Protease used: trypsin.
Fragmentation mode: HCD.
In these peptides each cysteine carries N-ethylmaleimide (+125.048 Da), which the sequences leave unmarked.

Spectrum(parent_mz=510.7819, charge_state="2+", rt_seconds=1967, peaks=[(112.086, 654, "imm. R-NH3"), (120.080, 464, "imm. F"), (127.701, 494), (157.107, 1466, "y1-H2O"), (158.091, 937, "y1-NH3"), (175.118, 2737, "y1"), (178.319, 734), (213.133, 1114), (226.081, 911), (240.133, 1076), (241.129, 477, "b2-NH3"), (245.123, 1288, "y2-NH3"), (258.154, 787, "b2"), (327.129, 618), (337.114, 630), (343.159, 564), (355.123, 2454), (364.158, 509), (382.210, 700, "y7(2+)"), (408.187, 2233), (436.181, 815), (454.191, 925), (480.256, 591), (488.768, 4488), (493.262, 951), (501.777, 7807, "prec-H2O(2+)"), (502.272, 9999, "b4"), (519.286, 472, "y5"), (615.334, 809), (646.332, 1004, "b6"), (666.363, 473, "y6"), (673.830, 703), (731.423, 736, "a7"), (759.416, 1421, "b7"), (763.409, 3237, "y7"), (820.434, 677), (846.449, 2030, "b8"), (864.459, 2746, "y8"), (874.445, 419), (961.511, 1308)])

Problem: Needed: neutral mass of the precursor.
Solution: 1019.549 Da = 2 × (m/z − 1.00728).

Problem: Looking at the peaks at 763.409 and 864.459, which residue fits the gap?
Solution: Delta = 101.050; match: threonine (T) (residue mass 101.048).

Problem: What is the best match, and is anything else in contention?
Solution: RTPFSGLSR (confident, 99%)

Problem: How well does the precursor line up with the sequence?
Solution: Calculated m/z: 510.7829; error: -1.9 ppm.

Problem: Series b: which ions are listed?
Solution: b2, b4, b6, b7 and b8.